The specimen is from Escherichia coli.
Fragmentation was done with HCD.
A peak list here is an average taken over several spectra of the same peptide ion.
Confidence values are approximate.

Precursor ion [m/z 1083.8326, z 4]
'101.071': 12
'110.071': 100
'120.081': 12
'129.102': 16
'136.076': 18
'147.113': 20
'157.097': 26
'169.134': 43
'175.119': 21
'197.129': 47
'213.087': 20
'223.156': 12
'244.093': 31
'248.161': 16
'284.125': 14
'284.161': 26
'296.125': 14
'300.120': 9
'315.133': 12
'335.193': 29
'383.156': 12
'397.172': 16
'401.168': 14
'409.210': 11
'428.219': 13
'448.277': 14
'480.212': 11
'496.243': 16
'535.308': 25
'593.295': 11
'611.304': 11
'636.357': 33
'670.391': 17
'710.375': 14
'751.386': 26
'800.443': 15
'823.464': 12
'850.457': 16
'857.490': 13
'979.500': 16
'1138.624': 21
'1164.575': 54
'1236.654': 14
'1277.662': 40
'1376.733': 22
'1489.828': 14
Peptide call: VPSPDTIIQLGDLLHLVGQPADLHNAQLVIGQEVDTSLSTK, probability 99%
Elemental formula: C191H315N51O63 | Intensity explained: 79% | Bond coverage: 20 of 40 | Protein: Putative transport protein YidE (yidE, P60872) | Residues whose order the peaks leave open: V1-P2, P4-D5, T6-I7, Q9-D12, L13-H15, L16-Q27, G31-Q32
Fragment ions:
101.071,Q immonium
110.071,H immonium
129.102,y1-18
147.113,y1
157.097,int. VG
169.134,a2
197.129,b2
213.087,int. PD
248.161,y2
284.125,int. PAD
284.161,b3
300.120,int. SPD
315.133,int. GQE
335.193,y3
397.172,int. PSPD
401.168,int. SPDT
428.219,int. IGQE
448.277,y4
496.243,b5
535.308,y5
611.304,int. PSPDTI
636.357,y6
710.375,b7
751.386,y7
800.443,b15^2
823.464,b8
850.457,y8
979.500,y9
1164.575,y11
1236.654,b12
1277.662,y12
1376.733,y13
1489.828,y14